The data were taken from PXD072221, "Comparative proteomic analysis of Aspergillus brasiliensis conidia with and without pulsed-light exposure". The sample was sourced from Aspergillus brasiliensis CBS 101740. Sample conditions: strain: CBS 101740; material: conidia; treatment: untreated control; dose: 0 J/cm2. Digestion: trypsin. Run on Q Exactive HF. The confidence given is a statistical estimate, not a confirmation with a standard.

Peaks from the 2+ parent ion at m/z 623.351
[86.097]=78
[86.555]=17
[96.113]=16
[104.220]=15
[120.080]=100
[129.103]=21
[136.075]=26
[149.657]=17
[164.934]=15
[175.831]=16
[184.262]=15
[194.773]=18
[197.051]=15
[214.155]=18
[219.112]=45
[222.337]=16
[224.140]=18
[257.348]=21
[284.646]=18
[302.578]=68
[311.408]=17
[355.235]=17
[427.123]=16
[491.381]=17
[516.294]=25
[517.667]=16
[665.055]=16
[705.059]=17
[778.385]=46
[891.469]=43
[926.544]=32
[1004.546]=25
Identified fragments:
y4 516.294
y6 778.385
y7 891.469
y8 1004.546
b3 355.235
b2-H2O 224.140
a2 214.155
imm. L/I 86.097
imm. F 120.080
Ranked matches: {"QLLLFDNNIR": "probable"}
Mods: none | Formula: C56H92N16O16 | Calculated monoisotopic mass: 1244.6877 Da | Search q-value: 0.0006 | Protein: CCR4-Not complex 3'-5'-exoribonuclease subunit Ccr4 (ASPBRDRAFT_459230, A0A1L9USP2) | Precursor neutral mass: 1244.687 Da | Order taken from the database: Q1-L2, F5-D6, N7-R10